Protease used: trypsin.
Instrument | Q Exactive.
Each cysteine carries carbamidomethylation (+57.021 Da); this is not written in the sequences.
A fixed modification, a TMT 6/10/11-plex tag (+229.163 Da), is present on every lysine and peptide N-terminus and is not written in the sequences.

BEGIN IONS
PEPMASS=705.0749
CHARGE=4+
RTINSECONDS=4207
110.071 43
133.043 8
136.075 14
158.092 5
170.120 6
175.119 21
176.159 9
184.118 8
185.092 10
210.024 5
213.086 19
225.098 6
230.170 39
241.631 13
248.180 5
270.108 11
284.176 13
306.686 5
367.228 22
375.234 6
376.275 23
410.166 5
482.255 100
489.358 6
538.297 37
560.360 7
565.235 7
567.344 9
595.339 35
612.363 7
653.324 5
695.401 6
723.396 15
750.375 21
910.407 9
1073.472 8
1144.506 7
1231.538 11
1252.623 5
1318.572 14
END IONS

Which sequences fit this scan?
* HDLQPDPGDGTHSSAYCPDYTVR: high

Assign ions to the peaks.
110.071 (Imm-H); 133.043 (Imm-C(cam)); 136.075 (Imm-Y); 158.092 (y1-NH3); 175.119 (y1); 184.118 (b1^2); 185.092 (internal PD-CO); 213.086 (internal PD); 225.098 (internal HS); 230.170 (intact tag); 241.631 (b2^2); 270.108 (internal DPG); 367.228 (b1); 375.234 (y3); 482.255 (b2); 538.297 (y4); 565.235 (internal PGDGTH); 567.344 (a3); 595.339 (b3); 653.324 (y5); 695.401 (a4); 723.396 (b4); 750.375 (y6); 910.407 (y7); 1073.472 (y8); 1144.506 (y9); 1231.538 (y10); 1318.572 (y11)

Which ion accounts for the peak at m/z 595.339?
m/z 595.339 is assigned as b3, that is, the first 3 residues (HDL), charge 1+.

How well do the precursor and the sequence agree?
Expected m/z 705.0739; deviation +1.5 ppm.

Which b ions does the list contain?
b1, b2, b3 and b4.